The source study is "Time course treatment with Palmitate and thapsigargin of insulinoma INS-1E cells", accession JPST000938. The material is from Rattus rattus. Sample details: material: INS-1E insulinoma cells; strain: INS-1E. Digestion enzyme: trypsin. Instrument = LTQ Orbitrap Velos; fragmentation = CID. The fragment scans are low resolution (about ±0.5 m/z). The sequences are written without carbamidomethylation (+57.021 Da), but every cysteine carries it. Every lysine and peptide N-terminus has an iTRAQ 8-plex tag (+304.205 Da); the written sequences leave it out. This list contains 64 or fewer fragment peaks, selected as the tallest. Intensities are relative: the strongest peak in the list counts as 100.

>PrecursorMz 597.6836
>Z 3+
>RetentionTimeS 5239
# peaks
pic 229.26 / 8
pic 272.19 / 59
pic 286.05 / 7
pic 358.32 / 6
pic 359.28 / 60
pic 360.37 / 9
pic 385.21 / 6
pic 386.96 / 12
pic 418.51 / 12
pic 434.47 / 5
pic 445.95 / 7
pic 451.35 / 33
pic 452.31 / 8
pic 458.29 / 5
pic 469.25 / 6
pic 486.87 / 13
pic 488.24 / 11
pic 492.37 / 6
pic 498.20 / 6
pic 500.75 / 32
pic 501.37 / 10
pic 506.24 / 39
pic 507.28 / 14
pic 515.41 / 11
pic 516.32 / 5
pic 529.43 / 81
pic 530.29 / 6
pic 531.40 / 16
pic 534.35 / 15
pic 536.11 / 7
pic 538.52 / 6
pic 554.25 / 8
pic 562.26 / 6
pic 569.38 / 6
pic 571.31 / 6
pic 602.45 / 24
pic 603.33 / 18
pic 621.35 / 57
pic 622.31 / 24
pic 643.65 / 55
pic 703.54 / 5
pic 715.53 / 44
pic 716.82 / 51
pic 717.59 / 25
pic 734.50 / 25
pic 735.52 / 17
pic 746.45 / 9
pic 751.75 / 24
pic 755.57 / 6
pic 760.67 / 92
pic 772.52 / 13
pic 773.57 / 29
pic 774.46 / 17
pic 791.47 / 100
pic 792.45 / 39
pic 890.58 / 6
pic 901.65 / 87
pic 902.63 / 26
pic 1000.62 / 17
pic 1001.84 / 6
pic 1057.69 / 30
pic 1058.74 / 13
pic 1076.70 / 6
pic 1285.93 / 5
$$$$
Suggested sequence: LLAIGEVGLDFSPR (99%)
PTMs: only the fixed ones
Calculated monoisotopic mass: 1790.0245 Da
Precursor error: +2.5 ppm
Explained intensity: 78%
Bond coverage: 11 of 13
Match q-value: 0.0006
Peaks accounted for:
* 791.47 = y7
* 760.67 = b12^2
* 901.65 = b6
* 529.43 = b8^2
* 359.28 = y3
* 272.19 = y2
* 621.35 = y5
* 643.65 = b10^2
* 716.82 = b11^2
* 715.53 = b4
* 506.24 = y4
* 792.45 = y7+i
* 451.35 = b6^2
* 500.75 = b7^2
* 1057.69 = b8
* 902.63 = b6+i
* 734.50 = y6
* 602.45 = b3
* 622.31 = y5+i
* 751.75 = b12-H2O^2
* 1000.62 = b7
* 531.40 = b2
* 507.28 = y4+i
* 1058.74 = b8+i
* 772.52 = b5
* 488.24 = y4-H2O
* 360.37 = y3+i
* 445.95 = y8^2
* 358.32 = b4^2
* 1076.70 = y10
* 890.58 = y8
* 755.57 = b5-NH3
* 1285.93 = b10